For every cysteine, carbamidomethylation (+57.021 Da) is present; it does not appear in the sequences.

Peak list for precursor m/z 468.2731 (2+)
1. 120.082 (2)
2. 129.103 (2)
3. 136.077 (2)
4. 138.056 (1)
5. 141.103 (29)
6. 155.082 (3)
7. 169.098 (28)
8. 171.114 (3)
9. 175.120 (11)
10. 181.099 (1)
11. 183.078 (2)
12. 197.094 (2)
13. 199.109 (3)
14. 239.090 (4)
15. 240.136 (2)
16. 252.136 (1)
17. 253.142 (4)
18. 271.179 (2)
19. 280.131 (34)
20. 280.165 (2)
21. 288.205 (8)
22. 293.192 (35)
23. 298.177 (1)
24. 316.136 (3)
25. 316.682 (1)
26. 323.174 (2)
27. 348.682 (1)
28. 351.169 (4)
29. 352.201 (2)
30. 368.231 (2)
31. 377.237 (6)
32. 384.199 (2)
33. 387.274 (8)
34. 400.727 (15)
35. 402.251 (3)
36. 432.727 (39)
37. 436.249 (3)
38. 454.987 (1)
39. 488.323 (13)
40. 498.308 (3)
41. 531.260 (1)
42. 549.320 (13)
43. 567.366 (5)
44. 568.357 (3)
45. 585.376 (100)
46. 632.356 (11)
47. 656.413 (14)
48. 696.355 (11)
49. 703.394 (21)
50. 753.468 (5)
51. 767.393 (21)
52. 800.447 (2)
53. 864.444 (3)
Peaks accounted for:
585.376	y5
293.192	y5++
280.131	b3
656.413	y6
488.323	y4
175.120	y1
288.205	y2
387.274	y3
377.237	y7++
753.468	y7
567.366	y5-H2O
351.169	b4
155.082	a2
171.114	PT-CO internal
199.109	PT internal
183.078	b2
323.174	a4
271.179	y2-NH3
368.231	y7-H2O++
280.165	PTV-H2O internal
298.177	PTV internal
252.136	a3
531.260	b6-H2O
181.099	PT-H2O internal
Suggested sequence: [-17.0265]-QAPAPTVIR 99%
PTMs: cyclisation to pyroglutamate on the N-terminus
Formula: C42H70N12O12
Theoretical neutral mass: 934.5236 Da
Measured neutral mass: 934.532 Da
Likely also present: APAM[+15.9949]FNIR (2+, m/z 468.25): b2 169.098, b3 240.136, y3 402.251, y4 549.320, y5 696.355, y6 767.393, y7 864.444

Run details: Sample source (organism): Homo sapiens. Peptides were generated by digestion with trypsin. These are HCD spectra.